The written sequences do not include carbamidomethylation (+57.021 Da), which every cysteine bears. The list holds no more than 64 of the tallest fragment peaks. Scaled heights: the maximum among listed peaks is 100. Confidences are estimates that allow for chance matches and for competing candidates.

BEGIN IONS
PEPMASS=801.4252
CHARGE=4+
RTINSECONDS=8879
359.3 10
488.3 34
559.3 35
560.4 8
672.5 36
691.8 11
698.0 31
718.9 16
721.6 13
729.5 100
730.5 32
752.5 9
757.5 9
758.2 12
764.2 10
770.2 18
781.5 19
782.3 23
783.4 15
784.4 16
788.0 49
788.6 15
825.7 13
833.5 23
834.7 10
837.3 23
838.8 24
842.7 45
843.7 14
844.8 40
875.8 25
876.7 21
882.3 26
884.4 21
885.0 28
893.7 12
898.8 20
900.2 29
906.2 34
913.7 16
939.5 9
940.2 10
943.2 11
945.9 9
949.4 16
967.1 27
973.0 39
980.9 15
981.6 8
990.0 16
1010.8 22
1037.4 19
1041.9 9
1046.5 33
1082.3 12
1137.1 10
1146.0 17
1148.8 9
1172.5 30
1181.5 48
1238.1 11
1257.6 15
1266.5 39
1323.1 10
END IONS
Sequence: YDATWADLPTKFEAGTPLIAQAIGLAEAIR
Probability correct: 90%
PTMs: none; Molecular formula: C147H228N36O44; Explained intensity: 38%; Bond coverage: 10 of 29; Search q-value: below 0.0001; Observed mass: 3201.672 Da
Annotation:
359.3 y3
488.3 y4
559.3 y5
560.4 y5+i
672.5 y6
729.5 y7
730.5 y7+i
770.2 b13^2
842.7 y8
843.7 y8+i
884.4 b16^2
913.7 y9
1046.5 b19^2
1146.0 b21^2
1181.5 b22^2
1238.1 b23^2
1266.5 b24^2
1323.1 b25^2

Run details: The material is from Staphylococcus aureus subsp. aureus str. Newman. Proteolysis: trypsin. Peptides were fragmented with CID. Low-resolution MS/MS; allow 0.5 m/z on fragment masses.